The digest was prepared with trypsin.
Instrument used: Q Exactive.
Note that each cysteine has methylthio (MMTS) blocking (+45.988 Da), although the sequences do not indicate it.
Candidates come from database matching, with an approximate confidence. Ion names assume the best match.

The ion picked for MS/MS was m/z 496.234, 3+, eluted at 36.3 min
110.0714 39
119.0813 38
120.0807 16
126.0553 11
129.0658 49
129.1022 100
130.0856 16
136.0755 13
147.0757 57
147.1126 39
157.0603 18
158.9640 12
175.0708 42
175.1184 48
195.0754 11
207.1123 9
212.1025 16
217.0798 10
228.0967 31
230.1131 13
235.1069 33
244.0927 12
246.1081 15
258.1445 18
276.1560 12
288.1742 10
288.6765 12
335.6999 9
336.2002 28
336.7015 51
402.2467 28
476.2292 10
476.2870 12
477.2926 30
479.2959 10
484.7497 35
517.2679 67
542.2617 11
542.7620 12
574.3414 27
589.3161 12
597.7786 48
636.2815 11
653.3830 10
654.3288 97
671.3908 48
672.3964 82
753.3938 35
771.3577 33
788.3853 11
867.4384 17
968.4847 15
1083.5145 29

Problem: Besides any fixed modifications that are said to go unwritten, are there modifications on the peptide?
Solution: None.

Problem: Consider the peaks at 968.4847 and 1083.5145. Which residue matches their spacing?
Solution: Between the peaks lies a gap of 115.0298, matching aspartate (D), for which the residue mass is 115.0269.

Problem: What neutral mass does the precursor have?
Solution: Result 1485.680 Da; calc: (m/z − 1.00728) × 3.

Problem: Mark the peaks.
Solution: 110.0714 is imm(H), 147.0757 is a2, 157.0603 is b2-18, 175.0708 is b2, 175.1184 is y1, 212.1025 is internal-TQ-18, 217.0798 is internal-DT, 230.1131 is internal-TQ, 244.0927 is internal-QD, 402.2467 is y3, 476.2292 is y8-17(2+), 484.7497 is y8(2+), 517.2679 is y4, 542.2617 is y9(2+), 542.7620 is y9(2+)+i, 597.7786 is y10-17(2+), 654.3288 is y5, 753.3938 is y6, 867.4384 is y7, 968.4847 is y8, 1083.5145 is y9

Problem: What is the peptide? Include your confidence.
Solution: SSTQDTNVHDNLR
Match probability: 99%